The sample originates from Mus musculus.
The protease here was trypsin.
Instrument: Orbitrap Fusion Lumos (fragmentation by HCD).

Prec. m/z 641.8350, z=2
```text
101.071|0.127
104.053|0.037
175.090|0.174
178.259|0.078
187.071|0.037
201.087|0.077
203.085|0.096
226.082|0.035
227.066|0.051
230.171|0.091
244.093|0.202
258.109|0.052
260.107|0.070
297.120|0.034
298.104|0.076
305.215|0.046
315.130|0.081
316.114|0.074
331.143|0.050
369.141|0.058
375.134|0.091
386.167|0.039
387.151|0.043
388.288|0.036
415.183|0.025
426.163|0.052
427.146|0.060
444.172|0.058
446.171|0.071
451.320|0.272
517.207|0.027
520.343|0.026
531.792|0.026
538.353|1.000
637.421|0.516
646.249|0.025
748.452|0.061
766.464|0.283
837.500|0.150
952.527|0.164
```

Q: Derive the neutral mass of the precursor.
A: 1281.655 Da; that is (m/z − 1.00728) times 2.

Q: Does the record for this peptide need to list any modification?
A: Yes. Modification list: a TMTpro tag on K9.

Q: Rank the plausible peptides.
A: AMQDAEVSK[TMTpro]
Estimated confidence: firm, 99%

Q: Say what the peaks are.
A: y1 = 451.320, y2 = 538.353, y3 = 637.421, y4 = 766.464, y5 = 837.500, y6 = 952.527, b2 = 203.085, b3 = 331.143, b4 = 446.171, b5 = 517.207, b6 = 646.249, y2-H2O = 520.343, y4-H2O = 748.452, y7-H2O++ = 531.792, a2 = 175.090, internal DA = 187.071, internal AE = 201.087, internal QD = 244.093, internal MQ = 260.107, internal DAE-H2O = 298.104, internal QDA = 315.130, internal DAE = 316.114, internal MQD = 375.134, internal DAEV = 415.183, internal QDAE = 444.172, imm. Q = 101.071, imm. M = 104.053, intact tag = 305.215

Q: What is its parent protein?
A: Stress-70 protein, mitochondrial (Hspa9, P38647), residues 369 to 377.